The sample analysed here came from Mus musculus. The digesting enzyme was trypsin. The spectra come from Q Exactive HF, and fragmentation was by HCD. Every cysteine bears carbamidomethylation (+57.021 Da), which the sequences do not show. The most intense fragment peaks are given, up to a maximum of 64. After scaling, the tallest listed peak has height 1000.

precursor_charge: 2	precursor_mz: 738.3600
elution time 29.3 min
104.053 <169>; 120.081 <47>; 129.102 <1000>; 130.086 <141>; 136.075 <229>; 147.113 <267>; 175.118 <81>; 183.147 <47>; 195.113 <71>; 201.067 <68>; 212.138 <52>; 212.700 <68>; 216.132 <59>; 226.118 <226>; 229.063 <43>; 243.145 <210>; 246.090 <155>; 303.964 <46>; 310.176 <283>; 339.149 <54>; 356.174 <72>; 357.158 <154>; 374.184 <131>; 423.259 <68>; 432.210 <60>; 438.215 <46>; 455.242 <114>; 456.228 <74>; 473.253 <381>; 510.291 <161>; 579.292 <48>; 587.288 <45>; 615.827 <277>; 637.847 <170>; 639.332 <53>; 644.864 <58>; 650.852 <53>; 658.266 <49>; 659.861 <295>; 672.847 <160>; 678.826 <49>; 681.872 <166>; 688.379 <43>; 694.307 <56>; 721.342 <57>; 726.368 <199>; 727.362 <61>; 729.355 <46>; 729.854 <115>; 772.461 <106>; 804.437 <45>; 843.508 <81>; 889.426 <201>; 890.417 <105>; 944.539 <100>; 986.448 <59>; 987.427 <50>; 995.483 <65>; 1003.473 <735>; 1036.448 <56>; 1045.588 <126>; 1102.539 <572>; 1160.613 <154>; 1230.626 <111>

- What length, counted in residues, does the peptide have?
  12 amino acid residues.

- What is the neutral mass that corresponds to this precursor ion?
  Multiplying (m/z − 1.00728) by 2 gives a neutral mass of 1474.705 Da.

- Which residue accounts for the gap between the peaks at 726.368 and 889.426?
  The interval measures 163.058 and matches tyrosine (Y), residue mass 163.063.

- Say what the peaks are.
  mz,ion
147.113,y1
310.176,y2
423.259,y3
510.291,y4
639.332,y5
726.368,y6
889.426,y7
1003.473,y8
1102.539,y9
1230.626,y10
615.827,y10^2+
672.847,y11^2+
246.090,b2
374.184,b3
473.253,b4
587.288,b5
129.102,y1-18
130.086,y1-17
986.448,y8-17
229.063,b2-17
356.174,b3-18
357.158,b3-17
455.242,b4-18
456.228,b4-17
1036.448,b9-17
729.355,parent-18^2+
729.854,parent-17^2+
243.145,int NK
104.053,immonium M
136.075,immonium Y

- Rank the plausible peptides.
    MNKVNYSESLYK | secure, 99%